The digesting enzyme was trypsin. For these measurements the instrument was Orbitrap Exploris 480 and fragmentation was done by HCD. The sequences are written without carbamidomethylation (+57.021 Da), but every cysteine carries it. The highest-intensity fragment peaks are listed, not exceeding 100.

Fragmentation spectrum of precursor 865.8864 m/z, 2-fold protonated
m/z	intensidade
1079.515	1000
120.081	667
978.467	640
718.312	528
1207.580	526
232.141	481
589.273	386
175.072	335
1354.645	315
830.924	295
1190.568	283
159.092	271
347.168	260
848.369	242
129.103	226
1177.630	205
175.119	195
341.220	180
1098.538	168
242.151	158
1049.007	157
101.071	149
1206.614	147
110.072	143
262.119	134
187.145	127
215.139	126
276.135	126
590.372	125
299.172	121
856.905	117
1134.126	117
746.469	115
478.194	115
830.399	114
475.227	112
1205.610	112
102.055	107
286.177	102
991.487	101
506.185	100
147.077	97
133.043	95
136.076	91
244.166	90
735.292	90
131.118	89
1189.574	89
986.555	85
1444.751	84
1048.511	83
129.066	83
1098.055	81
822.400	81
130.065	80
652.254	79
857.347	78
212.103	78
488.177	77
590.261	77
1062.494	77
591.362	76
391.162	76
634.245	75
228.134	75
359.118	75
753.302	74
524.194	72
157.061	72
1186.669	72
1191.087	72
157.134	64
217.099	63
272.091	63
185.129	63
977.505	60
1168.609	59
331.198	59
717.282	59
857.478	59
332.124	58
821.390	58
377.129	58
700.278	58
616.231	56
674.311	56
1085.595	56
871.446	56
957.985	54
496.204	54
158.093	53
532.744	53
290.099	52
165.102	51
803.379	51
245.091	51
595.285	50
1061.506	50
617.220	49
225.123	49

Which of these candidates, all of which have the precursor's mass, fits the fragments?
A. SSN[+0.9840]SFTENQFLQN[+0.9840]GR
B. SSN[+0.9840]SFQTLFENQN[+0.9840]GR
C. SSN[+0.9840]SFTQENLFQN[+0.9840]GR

Select B (SSN[+0.9840]SFQTLFENQN[+0.9840]GR).

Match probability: 99%
Assignments: 101.071 (Imm-Q); 102.055 (Imm-E); 120.081 (Imm-F); 147.077 (a2); 157.061 (b2-H2O); 158.093 (y1-NH3); 175.072 (b2); 175.119 (y1); 187.145 (int. TL-CO); 215.139 (int. TL); 232.141 (y2); 272.091 (b3-H2O); 276.135 (int. FQ); 290.099 (b3); 347.168 (y3); 359.118 (b4-H2O); 377.129 (b4); 391.162 (int. FEN); 475.227 (y4); 478.194 (int. N[+0.9840]SFQ); 496.204 (a5); 506.185 (b5-H2O); 524.194 (b5); 589.273 (y5); 595.285 (y10-H2O 2+); 634.245 (b6-H2O); 652.254 (b6); 718.312 (y6); 735.292 (b7-H2O); 753.302 (b7); 978.467 (y8); 1061.506 (y9-H2O); 1062.494 (y9-NH3); 1079.515 (y9); 1207.580 (y10); 1354.645 (y11)